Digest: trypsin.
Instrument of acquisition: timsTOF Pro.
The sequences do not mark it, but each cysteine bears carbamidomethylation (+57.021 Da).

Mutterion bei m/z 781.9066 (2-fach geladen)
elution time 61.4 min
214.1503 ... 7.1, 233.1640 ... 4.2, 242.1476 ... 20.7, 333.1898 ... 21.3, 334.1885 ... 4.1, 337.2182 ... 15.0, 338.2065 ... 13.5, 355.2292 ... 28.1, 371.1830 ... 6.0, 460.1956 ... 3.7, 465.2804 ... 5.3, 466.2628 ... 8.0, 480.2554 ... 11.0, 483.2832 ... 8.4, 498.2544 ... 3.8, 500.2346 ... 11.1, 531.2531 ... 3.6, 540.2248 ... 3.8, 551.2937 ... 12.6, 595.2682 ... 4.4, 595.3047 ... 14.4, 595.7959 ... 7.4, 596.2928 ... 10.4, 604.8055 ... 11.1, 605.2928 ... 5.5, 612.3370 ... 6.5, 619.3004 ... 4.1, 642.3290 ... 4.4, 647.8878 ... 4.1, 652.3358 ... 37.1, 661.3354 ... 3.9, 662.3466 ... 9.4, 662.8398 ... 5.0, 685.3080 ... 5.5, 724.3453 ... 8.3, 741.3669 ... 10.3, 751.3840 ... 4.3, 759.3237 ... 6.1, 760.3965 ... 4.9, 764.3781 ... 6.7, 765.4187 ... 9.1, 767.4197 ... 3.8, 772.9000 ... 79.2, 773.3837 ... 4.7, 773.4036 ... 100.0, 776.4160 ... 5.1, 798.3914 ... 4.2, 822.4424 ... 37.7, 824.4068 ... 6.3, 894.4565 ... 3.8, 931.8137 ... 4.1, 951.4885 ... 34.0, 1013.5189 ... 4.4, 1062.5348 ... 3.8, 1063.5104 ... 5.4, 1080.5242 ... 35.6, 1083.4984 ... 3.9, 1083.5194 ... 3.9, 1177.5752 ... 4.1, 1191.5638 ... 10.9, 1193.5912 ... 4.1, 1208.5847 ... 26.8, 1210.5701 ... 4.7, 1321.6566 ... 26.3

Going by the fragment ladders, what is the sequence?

The neutral mass calculated from the precursor m/z 781.9066 and charge 2+ is 1561.799 Da.

For the y series, read from the C-terminus and start from water plus a proton (19.018):
y2 333.1898: +314.1720 = a gap consistent with K + W
y3 480.2554: +147.0656 = F
y4 551.2937: +71.0383 = A
y5 652.3358: +101.0421 = T
y6 765.4187: +113.0829 = L/I
y7 822.4424: +57.0237 = G
y8 951.4885: +129.0461 = E
y9 1080.5242: +129.0357 = E
y10 1208.5847: +128.0605 = Q
y11 1321.6566: +113.0719 = L/I
Mass difference, last y ion to MH+: 241.15 = a gap consistent with L/I + Q

b series read N-terminus first; origin at a proton (1.007):
b2 242.1476: +241.1403 = a gap consistent with L/I + Q
b3 355.2292: +113.0816 = L/I
b4 483.2832: +128.0540 = Q
b5 612.3370: +129.0538 = E
b6 741.3669: +129.0299 = E
b7 798.3914: +57.0245 = G

Combined: <gap 241.1403>LQEEGLTAF<gap 314.1720>. These steps give only the mass of each gap. L = Leu or Ile.

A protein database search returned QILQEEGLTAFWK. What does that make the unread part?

241.1403 = QI (calculated 241.143)
314.1720 = WK (calculated 314.174)
The peptide's calculated mass is 1561.814 Da.

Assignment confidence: confident
Fragment assignments: 773.40: precursor-17(2+) | 772.90: precursor-18(2+) | 822.44: y7 | 652.34: y5 | 1080.52: y9 | 951.49: y8 | 355.23: b3 | 1208.58: y10 | 1321.66: y11 | 333.19: y2 | 242.15: b2 | 337.22: b3-18 | 595.30: b5-17 | 338.21: b3-17 | 551.29: y4 | 604.81: y10(2+) | 480.26: y3 | 1191.56: y10-17 | 596.29: y10-17(2+) | 741.37: b6 | 765.42: y6 | 483.28: b4 | 724.35: b6-17 | 466.26: b4-17 | 595.80: y10-18(2+) | 214.15: a2 | 612.34: b5 | 1063.51: y9-17 | 465.28: b4-18 | 798.39: b7 | 661.34: y11(2+) | 1062.53: y9-18 | 894.46: b8-17